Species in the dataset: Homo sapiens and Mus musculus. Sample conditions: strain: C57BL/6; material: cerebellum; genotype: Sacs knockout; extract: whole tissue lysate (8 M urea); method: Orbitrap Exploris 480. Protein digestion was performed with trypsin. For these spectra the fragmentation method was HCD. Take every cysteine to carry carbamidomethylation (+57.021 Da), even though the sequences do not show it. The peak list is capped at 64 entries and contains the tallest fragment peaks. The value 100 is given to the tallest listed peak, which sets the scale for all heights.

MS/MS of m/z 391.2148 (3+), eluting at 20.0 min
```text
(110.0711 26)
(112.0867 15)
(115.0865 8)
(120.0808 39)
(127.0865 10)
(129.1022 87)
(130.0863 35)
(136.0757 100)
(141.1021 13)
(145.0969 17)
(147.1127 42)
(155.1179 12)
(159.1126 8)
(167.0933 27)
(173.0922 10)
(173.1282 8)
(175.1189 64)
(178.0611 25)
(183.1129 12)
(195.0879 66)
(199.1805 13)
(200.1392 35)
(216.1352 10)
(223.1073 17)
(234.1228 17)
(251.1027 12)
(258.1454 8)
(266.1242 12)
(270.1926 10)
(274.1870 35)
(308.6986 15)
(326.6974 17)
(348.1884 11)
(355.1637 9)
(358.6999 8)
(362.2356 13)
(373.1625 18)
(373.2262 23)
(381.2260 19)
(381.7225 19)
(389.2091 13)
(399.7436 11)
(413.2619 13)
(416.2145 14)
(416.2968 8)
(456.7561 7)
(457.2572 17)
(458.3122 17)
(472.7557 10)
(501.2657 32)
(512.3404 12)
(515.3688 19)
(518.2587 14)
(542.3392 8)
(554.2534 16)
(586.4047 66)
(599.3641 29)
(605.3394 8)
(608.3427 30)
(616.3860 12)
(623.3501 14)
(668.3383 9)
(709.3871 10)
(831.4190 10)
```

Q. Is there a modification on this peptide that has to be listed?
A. Yes. The peptide carries the following: deamidation on N10.

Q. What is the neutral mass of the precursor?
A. In daltons, 1170.623, from (m/z − 1.00728) × 3.

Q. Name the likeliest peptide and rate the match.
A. NILDSKPAAN[+0.9840]K 0.98

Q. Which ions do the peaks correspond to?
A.
y1-H2O: 129.1022
y1-NH3: 130.0863
y1: 147.1127
y3 2+: 167.0933
a2: 200.1392
y7 2+: 358.6999
y8 2+: 416.2145
y9 2+: 472.7557
y5: 501.2657
y8: 831.4190